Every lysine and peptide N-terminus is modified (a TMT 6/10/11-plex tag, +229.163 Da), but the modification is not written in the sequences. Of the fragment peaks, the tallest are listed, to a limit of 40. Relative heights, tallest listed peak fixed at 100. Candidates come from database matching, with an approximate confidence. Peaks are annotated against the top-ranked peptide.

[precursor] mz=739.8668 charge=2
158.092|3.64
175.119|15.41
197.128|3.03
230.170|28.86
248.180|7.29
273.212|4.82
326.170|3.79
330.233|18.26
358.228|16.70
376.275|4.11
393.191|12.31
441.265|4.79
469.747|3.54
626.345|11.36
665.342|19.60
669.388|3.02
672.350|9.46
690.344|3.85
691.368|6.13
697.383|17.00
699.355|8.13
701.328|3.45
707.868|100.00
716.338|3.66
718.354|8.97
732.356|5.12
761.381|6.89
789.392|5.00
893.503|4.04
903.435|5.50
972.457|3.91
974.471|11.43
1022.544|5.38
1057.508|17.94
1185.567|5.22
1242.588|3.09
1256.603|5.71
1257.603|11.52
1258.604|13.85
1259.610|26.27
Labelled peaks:
175.119	y1 +R
393.191	y3 +SM
718.354	y6 +PVE
789.392	y7 +A
903.435	y8 +N
974.471	y9 +A
358.228	b1 +Q
690.344	b4 +M(ox)AN
761.381	b5 +A
158.092	y1-NH3
701.328	y6-NH3
1057.508	y10-CH4SO
441.265	b2-CH4SO
626.345	b4-CH4SO
697.383	b5-CH4SO
893.503	b7-CH4SO
1022.544	b8-CH4SO
330.233	a1
707.868	precursor-CH4SO++
326.170	internal PVE
230.170	cleaved tag
Best hit: QM(ox)ANAPVESMR, probability 0.99
Modified residues: oxidation on M2
Share of listed intensity explained: 67%
Backbone bonds with an ion: 7 of 10
Species: Drosophila melanogaster

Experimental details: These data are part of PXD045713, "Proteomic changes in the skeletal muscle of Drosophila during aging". This sample is of Drosophila melanogaster origin. Experimental condition: run type: fraction series; strain: w1118; material: thorax (skeletal muscle), male; mixed conditions: age 1 week and 8 weeks; fraction: 12. The peptides result from digestion with trypsin. Recorded with HCD fragmentation (instrument: Orbitrap Fusion).